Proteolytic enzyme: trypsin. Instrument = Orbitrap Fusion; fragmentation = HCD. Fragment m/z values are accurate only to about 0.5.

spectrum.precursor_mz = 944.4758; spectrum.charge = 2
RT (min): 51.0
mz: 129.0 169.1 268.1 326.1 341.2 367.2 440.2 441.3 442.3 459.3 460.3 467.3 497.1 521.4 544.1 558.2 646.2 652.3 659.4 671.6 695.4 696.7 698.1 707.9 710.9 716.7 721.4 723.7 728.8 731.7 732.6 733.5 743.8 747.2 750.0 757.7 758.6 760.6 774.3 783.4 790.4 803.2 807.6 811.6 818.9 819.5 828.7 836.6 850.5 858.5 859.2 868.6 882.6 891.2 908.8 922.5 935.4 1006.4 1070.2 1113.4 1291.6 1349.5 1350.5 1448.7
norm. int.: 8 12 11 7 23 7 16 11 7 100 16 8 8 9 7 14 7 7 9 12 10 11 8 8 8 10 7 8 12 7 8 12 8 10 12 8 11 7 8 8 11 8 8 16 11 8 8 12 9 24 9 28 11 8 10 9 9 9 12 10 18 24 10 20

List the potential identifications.
* ATPAVVNNDGLDYVPTNK [very high]

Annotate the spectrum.
459.3 y4
558.2 y5
721.4 y6
836.6 y7
1006.4 y9
1349.5 y12
1448.7 y13
774.3 y14²⁺
858.5 y16²⁺
341.2 b4
440.2 b5
882.6 b9
129.0 y1-H2O
819.5 y7-NH3
521.4 b6-H2O
922.5 b10-NH3
935.4 precursor-H2O²⁺
460.3 y4 iso1
1350.5 y12 iso1

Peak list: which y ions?
y4, y5, y6, y7, y9, y12, y13, y14 and y16.

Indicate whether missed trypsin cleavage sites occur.
No, none.